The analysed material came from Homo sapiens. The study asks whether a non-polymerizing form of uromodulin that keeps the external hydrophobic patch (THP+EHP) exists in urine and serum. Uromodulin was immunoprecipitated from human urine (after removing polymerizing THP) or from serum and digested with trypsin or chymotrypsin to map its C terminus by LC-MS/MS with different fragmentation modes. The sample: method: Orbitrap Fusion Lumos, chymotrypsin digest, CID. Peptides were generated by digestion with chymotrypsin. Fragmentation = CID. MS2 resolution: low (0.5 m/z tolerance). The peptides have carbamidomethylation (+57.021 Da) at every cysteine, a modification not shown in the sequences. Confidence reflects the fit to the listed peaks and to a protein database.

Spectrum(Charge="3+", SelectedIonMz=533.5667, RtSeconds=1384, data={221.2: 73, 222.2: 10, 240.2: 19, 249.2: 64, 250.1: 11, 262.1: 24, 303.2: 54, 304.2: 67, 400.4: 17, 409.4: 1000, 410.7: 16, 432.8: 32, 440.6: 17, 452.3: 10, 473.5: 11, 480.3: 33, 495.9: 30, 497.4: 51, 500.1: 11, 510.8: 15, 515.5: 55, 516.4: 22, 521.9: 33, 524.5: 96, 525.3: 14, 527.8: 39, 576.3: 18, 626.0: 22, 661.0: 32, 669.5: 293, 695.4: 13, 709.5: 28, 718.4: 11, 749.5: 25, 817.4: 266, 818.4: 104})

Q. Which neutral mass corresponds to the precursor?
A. 1597.678 Da [(m/z − 1.00728) × 3].

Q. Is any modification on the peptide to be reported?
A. No.

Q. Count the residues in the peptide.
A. Number of residues: 13.

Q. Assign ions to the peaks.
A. y10^2 = 626.0 | y11^2 = 669.5 | y12^2 = 749.5 | b2 = 262.1 | b9^2 = 515.5 | b12^2 = 709.5 | a7 = 817.4 | precursor-H2O^3 = 527.8

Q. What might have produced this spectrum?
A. TCSVMHEALHNHY [99%]

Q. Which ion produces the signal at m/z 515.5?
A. The annotation at m/z 515.5 is b9^2, which stands for the first 9 residues (TCSVMHEAL), charge 2+.

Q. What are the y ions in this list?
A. y10, y11 and y12.

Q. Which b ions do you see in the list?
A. b2, b9 and b12.

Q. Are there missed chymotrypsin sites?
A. The count is 1, after L9.